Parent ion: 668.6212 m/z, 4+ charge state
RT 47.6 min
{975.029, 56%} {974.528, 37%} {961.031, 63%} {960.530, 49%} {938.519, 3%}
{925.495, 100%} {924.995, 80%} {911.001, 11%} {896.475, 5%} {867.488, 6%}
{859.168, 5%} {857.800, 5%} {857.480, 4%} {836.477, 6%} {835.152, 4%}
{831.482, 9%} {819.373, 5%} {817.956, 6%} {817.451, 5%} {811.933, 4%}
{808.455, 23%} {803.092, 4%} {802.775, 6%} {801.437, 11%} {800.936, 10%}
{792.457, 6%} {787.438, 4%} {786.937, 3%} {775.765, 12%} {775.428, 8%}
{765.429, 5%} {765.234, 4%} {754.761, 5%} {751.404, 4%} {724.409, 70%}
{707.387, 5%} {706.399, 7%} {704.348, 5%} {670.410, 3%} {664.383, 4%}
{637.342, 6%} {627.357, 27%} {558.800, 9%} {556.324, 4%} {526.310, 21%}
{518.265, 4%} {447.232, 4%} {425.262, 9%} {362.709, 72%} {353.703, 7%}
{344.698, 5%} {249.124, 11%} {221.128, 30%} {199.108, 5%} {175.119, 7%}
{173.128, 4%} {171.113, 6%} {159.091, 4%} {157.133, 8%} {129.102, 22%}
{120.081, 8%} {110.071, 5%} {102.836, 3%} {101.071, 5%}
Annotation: 101.071 immonium Q, 110.071 immonium H, 120.081 immonium F, 171.113 internal-LG, 175.119 y1, 199.108 internal-PT, 221.128 a2, 249.124 b2, 353.703 y6-H2O(2+), 362.709 y6(2+), 425.262 y3, 526.310 y4, 627.357 y5, 706.399 y6-H2O, 707.387 y6-NH3, 724.409 y6, 775.428 y20(3+), 775.765 y20(3+) M+1, 808.455 y21(3+), 857.480 y22(3+), 896.475 b15(2+), 924.995 b16(2+), 925.495 b16(2+) M+1, 974.528 b17(2+), 975.029 b17(2+) M+1
Candidate: TFVMQDVFRRVLELGGVPTTHIR
Confidence in the match: good, 90%
Lower-ranked matches: none in contention
Elemental formula: C120H195N35O32S
Precursor error: +4.8 ppm
Share of listed intensity explained: 65%
Cleavages seen: 10 of 22
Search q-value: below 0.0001
Protein match: Cysteine--tRNA ligase (cysS, B2UQX2)
Taxon: Akkermansia muciniphila
Order taken from the database: M4-G15, H21-I22
Probable second peptide in the scan: GFRIIPFIQLDWAGNTR (3+), giving 447.232 y4, 518.265 y5, 704.348 y6, 819.373 y7, 831.482 b7

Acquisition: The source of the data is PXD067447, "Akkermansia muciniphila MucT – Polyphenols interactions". Species: Akkermansia muciniphila ATCC BAA-835. Cleavage enzyme: trypsin. Instrument and fragmentation method: Orbitrap Exploris 480, HCD.